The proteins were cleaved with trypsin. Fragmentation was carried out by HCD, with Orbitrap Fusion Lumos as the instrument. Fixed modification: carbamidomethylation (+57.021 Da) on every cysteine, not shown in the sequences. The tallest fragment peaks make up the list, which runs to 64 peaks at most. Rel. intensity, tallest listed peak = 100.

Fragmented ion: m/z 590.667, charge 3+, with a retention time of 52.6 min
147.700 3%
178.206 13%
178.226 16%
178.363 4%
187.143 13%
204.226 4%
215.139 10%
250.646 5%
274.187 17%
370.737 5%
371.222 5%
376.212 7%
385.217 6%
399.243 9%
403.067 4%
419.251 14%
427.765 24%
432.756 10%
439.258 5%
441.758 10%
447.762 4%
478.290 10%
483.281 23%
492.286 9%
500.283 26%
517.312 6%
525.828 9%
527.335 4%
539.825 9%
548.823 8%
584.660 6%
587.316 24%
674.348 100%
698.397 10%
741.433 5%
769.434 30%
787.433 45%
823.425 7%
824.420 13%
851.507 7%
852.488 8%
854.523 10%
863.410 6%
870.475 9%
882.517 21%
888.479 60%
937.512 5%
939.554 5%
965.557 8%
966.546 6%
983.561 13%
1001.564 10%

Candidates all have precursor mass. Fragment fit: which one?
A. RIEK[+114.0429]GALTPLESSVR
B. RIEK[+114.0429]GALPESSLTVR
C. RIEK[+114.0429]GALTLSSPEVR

RIEK[+114.0429]GALTLSSPEVR, option C.

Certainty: confident, 99%
Fragment ions:
* 274.187 = y2
* 500.283 = y4
* 250.646 = y4^2
* 587.316 = y5
* 674.348 = y6
* 787.433 = y7
* 888.479 = y8
* 1001.564 = y9
* 698.397 = b5
* 769.434 = b6
* 385.217 = b6^2
* 882.517 = b7
* 441.758 = b7^2
* 983.561 = b8
* 492.286 = b8^2
* 548.823 = b9^2
* 870.475 = y8-18
* 376.212 = b6-18^2
* 432.756 = b7-18^2
* 965.557 = b8-18
* 966.546 = b8-17
* 483.281 = b8-18^2
* 539.825 = b9-18^2
* 741.433 = a6
* 854.523 = a7
* 584.660 = precursor-18^3
* 187.143 = internal LT-28
* 215.139 = internal LT